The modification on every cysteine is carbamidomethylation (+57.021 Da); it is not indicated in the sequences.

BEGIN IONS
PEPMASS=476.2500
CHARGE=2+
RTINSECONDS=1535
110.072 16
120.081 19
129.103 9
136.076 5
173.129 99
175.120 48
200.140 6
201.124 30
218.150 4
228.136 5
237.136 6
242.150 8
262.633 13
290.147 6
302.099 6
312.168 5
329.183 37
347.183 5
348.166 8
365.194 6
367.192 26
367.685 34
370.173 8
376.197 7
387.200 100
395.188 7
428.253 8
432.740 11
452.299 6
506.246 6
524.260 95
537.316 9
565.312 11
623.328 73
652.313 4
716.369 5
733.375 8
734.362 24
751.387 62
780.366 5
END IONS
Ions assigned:
175.120	y1
290.147	y2
387.200	y3
524.260	y4
262.633	y4^2
623.328	y5
312.168	y5^2
751.387	y6
376.197	y6^2
432.740	y7^2
201.124	b2
329.183	b3
428.253	b4
565.312	b5
370.173	y3-NH3
506.246	y4-H2O
733.375	y6-H2O
734.362	y6-NH3
367.192	y6-H2O^2
367.685	y6-NH3^2
173.129	a2
537.316	a5
200.140	int(QV-CO)
228.136	int(QV)
237.136	int(VH)
242.150	int(LQ)
365.194	int(QVH)
110.072	Imm-H
Assignment: SLQVHPDR (90%)
Formula: C40H66N14O13 | Error: -8.3 ppm | From protein: DnaJ homolog subfamily C member 9 (DNAJC9, Q8WXX5) | Position in protein: 39-46 | Taxon: Homo sapiens | Neutral mass: 950.485 Da | Stretches of unproven order: none

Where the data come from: Sample organism: Homo sapiens. Peptide fragmentation: HCD.